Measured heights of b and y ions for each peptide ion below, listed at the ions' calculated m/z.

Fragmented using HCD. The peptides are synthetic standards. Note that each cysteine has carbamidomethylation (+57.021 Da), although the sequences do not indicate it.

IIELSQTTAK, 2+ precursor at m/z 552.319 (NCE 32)
147.113[0.040] [y1]; 218.150[0.030] [y2]; 227.175[0.440] [b2]; 318.172[0.010] [y6 2+]; 319.198[0.090] [y3]; 356.218[0.150] [b3]; 420.245[0.130] [y4]; 495.777[0.010] [y9 2+]; 548.304[0.060] [y5]; 635.336[0.320] [y6]
748.420[0.340] [y7]; 877.463[1.000] [y8]; 990.547[0.140] [y9]

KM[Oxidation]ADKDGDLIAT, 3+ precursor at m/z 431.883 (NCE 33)
120.066[1.000] [y1]; 191.103[0.200] [y2]; 276.138[0.050] [b2]; 347.175[0.030] [b3]; 353.165[0.030] [b6 2+]; 381.676[0.090] [b7 2+]; 439.190[0.310] [b8 2+]; 462.202[0.090] [b4]; 495.732[0.290] [b9 2+]; 552.274[0.040] [b10 2+]
590.297[0.030] [b5]; 705.324[0.020] [b6]; 762.345[0.030] [b7]; 877.372[0.040] [b8]; 990.456[0.040] [b9]

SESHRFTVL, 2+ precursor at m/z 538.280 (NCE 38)
132.102[0.670] [y1]; 217.082[0.860] [b2]; 231.170[0.290] [y2]; 299.141[0.230] [b5 2+]; 372.675[0.280] [b6 2+]; 423.199[0.390] [b7 2+]; 597.274[0.330] [b5]; 635.388[0.320] [y5]; 772.446[0.420] [y6]; 845.390[0.420] [b7]
859.478[1.000] [y7]

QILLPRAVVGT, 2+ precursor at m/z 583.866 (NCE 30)
120.066[0.110] [y1]; 177.087[0.130] [y2]; 242.150[0.230] [b2]; 276.155[0.020] [y3]; 350.211[0.020] [y7 2+]; 355.234[0.150] [b3]; 468.318[0.020] [b4]; 524.337[0.030] [b10 2+]; 602.362[0.020] [y6]; 699.415[1.000] [y7]
812.499[0.310] [y8]; 891.577[0.050] [b8]; 925.583[0.860] [y9]; 990.646[0.040] [b9]; 1038.667[0.030] [y10]; 1047.667[0.020] [b10]

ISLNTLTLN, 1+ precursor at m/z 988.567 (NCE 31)
133.061[0.227] [y1]; 201.123[0.568] [b2]; 246.145[0.364] [y2]; 314.207[0.273] [b3]; 347.193[0.182] [y3]; 428.250[0.409] [b4]; 460.277[0.114] [y4]; 529.298[1.000] [b5]; 561.324[0.091] [y5]; 642.382[0.250] [b6]
743.430[0.227] [b7]; 856.514[0.068] [b8]

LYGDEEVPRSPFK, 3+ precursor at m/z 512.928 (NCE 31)
147.113[0.180] [y1]; 277.155[0.110] [b2]; 294.181[0.010] [y2]; 334.176[0.010] [b3]; 366.214[0.040] [y6 2+]; 391.234[0.040] [y3]; 415.748[0.060] [y7 2+]; 478.266[0.030] [y4]; 480.269[0.050] [y8 2+]; 544.790[0.180] [y9 2+]
602.304[0.090] [y10 2+]; 622.301[0.030] [b11 2+]; 630.815[1.000] [y11 2+]; 634.367[0.030] [y5]; 712.346[0.480] [y12 2+]; 731.420[0.590] [y6]; 830.488[0.100] [y7]; 959.531[0.060] [y8]; 1088.573[0.020] [y9]; 1203.600[0.010] [y10]

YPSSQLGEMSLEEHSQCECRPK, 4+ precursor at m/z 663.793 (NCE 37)
147.113[0.100] [y1]; 244.166[0.220] [y2]; 261.123[0.170] [b2]; 348.155[0.100] [b3]; 400.267[0.140] [y3]; 401.178[0.070] [y9 3+]; 532.734[0.070] [y8 2+]; 560.297[0.400] [y4]; 563.246[0.680] [b5]; 601.264[0.590] [y9 2+]
665.785[0.280] [y10 2+]; 676.330[0.170] [b6]; 689.340[0.240] [y5]; 730.306[0.450] [y11 2+]; 733.352[0.150] [b7]; 786.848[0.320] [y12 2+]; 830.364[0.670] [y13 2+]; 849.371[0.470] [y6]; 862.394[0.280] [b8]; 895.885[0.280] [y14 2+]
960.406[0.260] [y15 2+]; 977.429[0.400] [y7]; 988.917[0.140] [y16 2+]; 1064.461[1.000] [y8]; 1201.520[0.380] [y9]; 1330.563[0.150] [y10]; 1459.605[0.080] [y11]

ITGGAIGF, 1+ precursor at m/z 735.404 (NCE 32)
166.086[0.050] [y1]; 215.139[0.150] [b2]; 223.108[0.110] [y2]; 329.182[0.120] [b4]; 336.192[0.090] [y3]; 400.219[1.000] [b5]; 513.303[0.100] [b6]; 570.325[0.020] [b7]; 622.320[0.030] [y7]

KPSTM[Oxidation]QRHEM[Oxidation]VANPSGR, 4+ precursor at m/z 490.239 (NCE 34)
157.097[0.020] [b3 2+]; 175.119[0.060] [y1]; 208.616[0.310] [y4 2+]; 226.155[0.020] [b2]; 232.140[0.060] [y2]; 265.638[0.020] [y5 2+]; 319.172[0.180] [y3]; 371.182[0.170] [b9 3+]; 416.225[1.000] [y4]; 420.194[0.560] [b10 3+]
423.219[0.020] [b7 2+]; 453.217[0.120] [b11 3+]; 476.896[0.040] [b12 3+]; 491.748[0.090] [b8 2+]; 530.268[0.540] [y5]; 547.261[0.020] [b14 3+]; 556.269[0.160] [b9 2+]; 576.271[0.010] [b15 3+]; 601.305[0.280] [y6]; 610.618[0.100] [y16 3+]
629.787[0.440] [b10 2+]; 635.309[0.020] [y11 2+]; 679.321[0.090] [b11 2+]; 699.339[0.030] [y12 2+]; 700.374[0.050] [y7]; 714.840[0.080] [b12 2+]; 771.861[0.040] [b13 2+]; 772.856[0.010] [y13 2+]; 823.380[0.020] [y14 2+]; 866.896[0.020] [y15 2+]